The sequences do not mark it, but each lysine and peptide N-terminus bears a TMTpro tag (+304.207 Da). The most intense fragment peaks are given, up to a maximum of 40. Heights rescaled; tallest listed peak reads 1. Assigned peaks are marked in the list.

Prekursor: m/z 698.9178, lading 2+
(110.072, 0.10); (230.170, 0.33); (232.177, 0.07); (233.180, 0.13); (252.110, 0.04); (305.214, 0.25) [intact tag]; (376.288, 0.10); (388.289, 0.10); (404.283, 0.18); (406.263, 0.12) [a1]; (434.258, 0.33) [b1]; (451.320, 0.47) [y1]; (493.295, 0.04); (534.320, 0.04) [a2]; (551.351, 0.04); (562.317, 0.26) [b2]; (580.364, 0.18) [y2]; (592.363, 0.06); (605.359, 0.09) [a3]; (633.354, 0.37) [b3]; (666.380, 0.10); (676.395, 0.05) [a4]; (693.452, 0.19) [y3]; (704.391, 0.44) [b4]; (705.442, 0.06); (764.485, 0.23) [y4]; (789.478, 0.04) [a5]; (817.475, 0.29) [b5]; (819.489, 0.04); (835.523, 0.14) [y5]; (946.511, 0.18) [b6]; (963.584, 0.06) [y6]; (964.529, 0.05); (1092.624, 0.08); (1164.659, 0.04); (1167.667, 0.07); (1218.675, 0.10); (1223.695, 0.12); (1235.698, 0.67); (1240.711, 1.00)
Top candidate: EQAALEK (99%)
Modified residues: only the fixed ones
Formula: C49[13C]14H107N11[15N]4O19
Theoretical neutral mass: 1395.8219 Da
Precursor mass error: -0.6 ppm
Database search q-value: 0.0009
Protein: Coiled-coil domain-containing protein 93 (CCDC93, Q567U6)
Protein positions: 367-373
Order taken from the database: none

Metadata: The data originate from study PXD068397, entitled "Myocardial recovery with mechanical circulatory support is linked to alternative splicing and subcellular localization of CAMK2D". organism=Homo sapiens. The protease used was trypsin. The peptides were measured on Q Exactive HF-X. Peaks come from MaxQuant's processed lists, in which most multiply charged fragments are given as 1+.